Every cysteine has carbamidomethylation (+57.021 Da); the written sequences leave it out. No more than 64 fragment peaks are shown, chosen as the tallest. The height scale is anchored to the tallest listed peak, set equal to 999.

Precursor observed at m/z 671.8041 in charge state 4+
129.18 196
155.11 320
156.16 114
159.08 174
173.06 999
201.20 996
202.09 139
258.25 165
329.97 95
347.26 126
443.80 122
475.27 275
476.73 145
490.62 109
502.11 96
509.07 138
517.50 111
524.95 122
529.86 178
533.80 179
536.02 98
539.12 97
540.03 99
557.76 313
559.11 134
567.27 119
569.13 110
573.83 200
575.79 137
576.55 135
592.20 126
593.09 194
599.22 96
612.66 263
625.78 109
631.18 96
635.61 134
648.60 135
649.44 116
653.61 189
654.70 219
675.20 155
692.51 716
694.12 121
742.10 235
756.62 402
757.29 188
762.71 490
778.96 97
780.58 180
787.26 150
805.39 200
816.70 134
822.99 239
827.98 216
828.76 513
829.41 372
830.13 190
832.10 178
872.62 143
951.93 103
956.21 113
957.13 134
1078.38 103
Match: AEAEENEKETAVSTEDDSHHKAEK (prob. 0.99)
Chemical formula: C108H170N32O48
Backbone bonds with an ion: 8 of 23
Protein: SPARC-like protein 1 (SPARCL1, Q14515)
Position in protein: 47-70
Observed mass: 2683.187 Da
Order not fixed by the main ion series: A1-E2, N6-E9, T10-A11, S13-H20, A22-K24
Labelled peaks: y1-H2O = 129.18; a2 = 173.06; b2 = 201.20; y2-H2O = 258.25; y3 = 347.26; y4 = 475.27; y12++ = 692.51; y13++ = 742.10; y21+++ = 805.39; y15++ = 827.98; y19++ = 1078.38

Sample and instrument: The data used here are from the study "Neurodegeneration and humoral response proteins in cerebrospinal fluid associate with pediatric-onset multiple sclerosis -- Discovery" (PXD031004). The sample material stems from Homo sapiens. Sample conditions: material: cerebrospinal fluid; time: first demyelinating attack. Digestion of the proteins employed trypsin. The data come from Orbitrap Fusion. Low-resolution MS/MS; allow 0.5 m/z on fragment masses.